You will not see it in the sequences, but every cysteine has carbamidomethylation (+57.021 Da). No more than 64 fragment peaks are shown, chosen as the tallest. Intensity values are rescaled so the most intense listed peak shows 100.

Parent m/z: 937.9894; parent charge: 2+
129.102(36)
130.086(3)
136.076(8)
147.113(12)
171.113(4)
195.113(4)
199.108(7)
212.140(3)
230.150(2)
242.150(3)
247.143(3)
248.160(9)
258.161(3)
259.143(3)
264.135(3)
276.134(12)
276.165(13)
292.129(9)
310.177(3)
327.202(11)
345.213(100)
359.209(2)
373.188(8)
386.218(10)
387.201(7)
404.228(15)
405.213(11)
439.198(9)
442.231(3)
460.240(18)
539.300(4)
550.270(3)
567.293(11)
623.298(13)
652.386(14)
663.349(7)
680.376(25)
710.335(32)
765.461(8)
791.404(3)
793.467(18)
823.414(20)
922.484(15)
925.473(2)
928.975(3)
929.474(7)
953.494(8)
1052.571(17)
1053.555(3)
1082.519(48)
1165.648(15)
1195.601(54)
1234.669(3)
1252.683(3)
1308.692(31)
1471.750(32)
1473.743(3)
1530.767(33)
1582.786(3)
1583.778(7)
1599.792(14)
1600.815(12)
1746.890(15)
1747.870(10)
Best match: KFQYLLCVLSYDPTK
Confidence: 0.99
Molecular formula: C88H135N19O24S; Theoretical neutral mass: 1873.9648 Da; Mass error: -0.3 ppm; Matched intensity: 92%; Bonds covered: 14 of 14; Protein: Thiopurine S-methyltransferase (TPMT, P51580); Taxon: Homo sapiens; Observed mass: 1873.964 Da
Annotation:
129.102(36) = y(1)-H2O
130.086(3) = y(1)-NH3
136.076(8) = imm(Y)
147.113(12) = y(1)
171.113(4) = internal-PT-CO
195.113(4) = unassigned
199.108(7) = internal-PT
212.140(3) = unassigned
230.150(2) = y(2)-H2O
242.150(3) = unassigned
247.143(3) = unassigned
248.160(9) = y(2)
258.161(3) = b(2)-H2O
259.143(3) = b(2)-NH3
264.135(3) = internal-QY-CO
276.134(12) = internal-FQ
276.165(13) = unassigned
292.129(9) = internal-QY
310.177(3) = unassigned
327.202(11) = y(3)-H2O
345.213(100) = y(3)
359.209(2) = unassigned
373.188(8) = internal-LCV
386.218(10) = b(3)-H2O
387.201(7) = b(3)-NH3
404.228(15) = b(3)
405.213(11) = internal-QYL
439.198(9) = internal-FQY
442.231(3) = y(4)-H2O
460.240(18) = y(4)
539.300(4) = a(4)
550.270(3) = b(4)-NH3
567.293(11) = b(4)
623.298(13) = y(5)
652.386(14) = a(5)
663.349(7) = b(5)-NH3
680.376(25) = b(5)
710.335(32) = y(6)
765.461(8) = a(6)
791.404(3) = y(13)-H2O^2
793.467(18) = b(6)
823.414(20) = y(7)
922.484(15) = y(8)
925.473(2) = unassigned
928.975(3) = prec-H2O^2
929.474(7) = prec-NH3^2
953.494(8) = b(7)
1052.571(17) = b(8)
1053.555(3) = unassigned
1082.519(48) = y(9)
1165.648(15) = b(9)
1195.601(54) = y(10)
1234.669(3) = b(10)-H2O
1252.683(3) = b(10)
1308.692(31) = y(11)
1471.750(32) = y(12)
1473.743(3) = unassigned
1530.767(33) = b(12)
1582.786(3) = y(13)-NH3
1583.778(7) = unassigned
1599.792(14) = y(13)
1600.815(12) = unassigned
1746.890(15) = y(14)
1747.870(10) = unassigned

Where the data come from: Organism: Homo sapiens. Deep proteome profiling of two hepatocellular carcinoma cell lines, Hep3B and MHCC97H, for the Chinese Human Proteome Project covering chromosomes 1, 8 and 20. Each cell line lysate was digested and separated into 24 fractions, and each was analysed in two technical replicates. Conditions of this sample: run type: fraction series; strain: Hep3B; material: cells; health: hepatocellular carcinoma; method: Q Exactive, data-dependent LC-MS/MS; fraction: fraction 24. Fragmentation | HCD.